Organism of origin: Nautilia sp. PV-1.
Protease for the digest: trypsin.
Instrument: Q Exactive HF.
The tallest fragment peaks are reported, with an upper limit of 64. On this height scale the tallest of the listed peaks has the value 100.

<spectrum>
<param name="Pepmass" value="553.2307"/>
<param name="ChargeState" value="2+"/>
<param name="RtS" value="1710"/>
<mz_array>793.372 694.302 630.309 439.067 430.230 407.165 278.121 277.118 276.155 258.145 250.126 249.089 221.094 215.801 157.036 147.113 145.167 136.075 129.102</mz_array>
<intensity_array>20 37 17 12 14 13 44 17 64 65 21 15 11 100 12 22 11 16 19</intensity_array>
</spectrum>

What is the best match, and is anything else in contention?
M(+15.99)TYAEAM(+15.99)EK (confidence 99%)

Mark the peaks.
129.102 y(1)-H2O; 136.075 immonium Y; 147.113 y(1); 221.094 a(2); 249.089 b(2); 258.145 y(2)-H2O; 276.155 y(2); 430.230 y(4)-CH4SO; 630.309 y(6)-CH4SO; 694.302 y(6); 793.372 y(7)-CH4SO

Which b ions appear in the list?
b2.

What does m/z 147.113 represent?
The identity of the m/z 147.113 peak is y(1): the last residue (K), charge 1+.

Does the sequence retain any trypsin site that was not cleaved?
Count: 0.